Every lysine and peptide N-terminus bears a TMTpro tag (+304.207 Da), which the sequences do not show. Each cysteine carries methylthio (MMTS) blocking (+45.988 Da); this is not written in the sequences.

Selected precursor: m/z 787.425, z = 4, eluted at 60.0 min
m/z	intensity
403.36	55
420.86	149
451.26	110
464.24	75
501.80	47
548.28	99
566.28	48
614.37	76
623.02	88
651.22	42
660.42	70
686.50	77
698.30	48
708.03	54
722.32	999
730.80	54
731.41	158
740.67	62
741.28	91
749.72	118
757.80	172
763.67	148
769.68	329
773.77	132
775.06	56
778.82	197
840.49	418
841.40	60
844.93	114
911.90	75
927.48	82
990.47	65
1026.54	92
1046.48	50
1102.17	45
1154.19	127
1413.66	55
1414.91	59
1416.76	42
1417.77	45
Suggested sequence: KHQELQAMQM[Oxidation]ELQSPEYK
Probability: 0.50
Alternatives: KHQELQAM[Oxidation]QMELQSPEYK (0.45)
Organism: Homo sapiens
Neutral mass: 3145.671 Da
Identified fragments under the best match:
  722.32 b7^2
  840.49 y4
  769.68 b14^3
  420.86 y4^2
  1154.19 b14^2
  451.26 y1
  623.02 b5^2
  927.48 y5
  614.37 y2
  464.24 y5^2
  841.40 y4 M+1
  1046.48 b12^2
  566.28 b4^2
  501.80 b3^2

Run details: Derived from Homo sapiens. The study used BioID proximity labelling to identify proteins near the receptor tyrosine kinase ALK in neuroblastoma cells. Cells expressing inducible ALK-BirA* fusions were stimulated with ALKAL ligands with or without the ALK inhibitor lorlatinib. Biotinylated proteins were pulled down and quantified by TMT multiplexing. Sample details: strain: neuroblastoma cell line expressing inducible ALK-BirA*; material: cells; extract: streptavidin pull-down of biotinylated proteins. Peptides were generated by digestion with trypsin. Run on Orbitrap Fusion Lumos, fragmented with CID. Low-resolution MS/MS; allow 0.5 m/z on fragment masses.